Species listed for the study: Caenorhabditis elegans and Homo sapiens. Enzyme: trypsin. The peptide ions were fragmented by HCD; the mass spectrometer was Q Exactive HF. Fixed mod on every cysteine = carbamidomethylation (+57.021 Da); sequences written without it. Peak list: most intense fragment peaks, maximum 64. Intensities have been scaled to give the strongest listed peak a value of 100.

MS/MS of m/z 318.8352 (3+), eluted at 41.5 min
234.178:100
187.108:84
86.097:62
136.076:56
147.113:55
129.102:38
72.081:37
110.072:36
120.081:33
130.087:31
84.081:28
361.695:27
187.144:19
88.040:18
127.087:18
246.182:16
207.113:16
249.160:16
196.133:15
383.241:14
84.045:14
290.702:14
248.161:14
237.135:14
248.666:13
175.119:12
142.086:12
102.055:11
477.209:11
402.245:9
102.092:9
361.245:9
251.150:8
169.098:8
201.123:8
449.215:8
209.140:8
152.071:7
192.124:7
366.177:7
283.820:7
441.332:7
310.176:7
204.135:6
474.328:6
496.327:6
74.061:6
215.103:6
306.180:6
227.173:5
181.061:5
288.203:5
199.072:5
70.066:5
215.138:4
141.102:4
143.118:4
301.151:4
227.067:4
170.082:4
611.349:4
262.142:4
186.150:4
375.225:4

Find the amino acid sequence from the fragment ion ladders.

The precursor at m/z 318.8352, charge 3+, has a neutral mass of 953.484 Da.

y series, C-terminal residue first, counted from water plus a proton (19.018):
y1 147.113: +128.095 = K
y2 246.182: +99.069 = V
y3 383.241: +137.059 = H
y4 496.327: +113.086 = L/I
y5 611.349: +115.022 = D
From the last y ion to the whole peptide (MH+): 343.14 = a stretch of undetermined residues

These singly charged ions give only part of the sequence: [343.14]DLHVK. Leu and Ile weigh the same, so both are written L.

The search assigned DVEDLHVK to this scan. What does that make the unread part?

Gap 343.14 -> DVE (343.138)
Its calculated mass is 953.482 Da, and the precursor gives 953.484.

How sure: 99%
Annotated peaks: 147.113 = y1, 74.061 = y1^2, 246.182 = y2, 383.241 = y3, 192.124 = y3^2, 496.327 = y4, 248.666 = y4^2, 611.349 = y5, 306.180 = y5^2, 215.103 = b2, 129.102 = y1-H2O, 130.087 = y1-NH3, 361.695 = y6-H2O^2, 88.040 = a1, 187.108 = a2, 209.140 = HV-CO internal, 237.135 = HV internal, 251.150 = LH internal, 366.177 = DLH internal, 72.081 = V immonium, 84.045 = E-H2O immonium, 84.081 = K-NH3 immonium, 86.097 = L/I immonium, 102.055 = E immonium, 110.072 = H immonium